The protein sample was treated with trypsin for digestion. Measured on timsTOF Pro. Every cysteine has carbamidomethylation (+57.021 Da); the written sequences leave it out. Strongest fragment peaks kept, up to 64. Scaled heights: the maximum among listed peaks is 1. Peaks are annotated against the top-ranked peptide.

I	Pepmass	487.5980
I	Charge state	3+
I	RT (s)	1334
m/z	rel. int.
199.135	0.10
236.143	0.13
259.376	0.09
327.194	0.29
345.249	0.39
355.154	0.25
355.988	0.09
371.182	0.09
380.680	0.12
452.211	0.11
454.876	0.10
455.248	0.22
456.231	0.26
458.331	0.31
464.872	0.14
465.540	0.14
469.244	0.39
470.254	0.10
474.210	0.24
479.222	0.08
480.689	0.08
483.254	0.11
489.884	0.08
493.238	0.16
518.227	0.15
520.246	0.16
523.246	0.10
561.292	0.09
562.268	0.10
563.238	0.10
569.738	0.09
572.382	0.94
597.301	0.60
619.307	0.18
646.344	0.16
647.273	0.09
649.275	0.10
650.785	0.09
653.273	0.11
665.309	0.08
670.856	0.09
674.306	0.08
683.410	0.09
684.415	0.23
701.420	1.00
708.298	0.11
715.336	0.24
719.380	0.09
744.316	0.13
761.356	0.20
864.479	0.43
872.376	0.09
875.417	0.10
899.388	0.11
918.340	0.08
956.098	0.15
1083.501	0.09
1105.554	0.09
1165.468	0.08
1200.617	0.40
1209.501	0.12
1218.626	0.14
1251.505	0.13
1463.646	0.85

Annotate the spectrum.
345.249 -> y_3, 458.331 -> y_4, 572.382 -> y_5, 701.420 -> y_6, 864.479 -> y_7, 561.292 -> y_9(2+), 1218.626 -> y_10, 469.244 -> b_4, 597.301 -> b_5, 380.680 -> b_6(2+), 683.410 -> y_6-18, 1200.617 -> y_10-18, 452.211 -> b_4-17, 872.376 -> b_7-17, 483.254 -> int. KPEQ, 518.227 -> int. PEQY

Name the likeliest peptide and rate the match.
NKPEQYENIVVK
Confidence in the match: 99%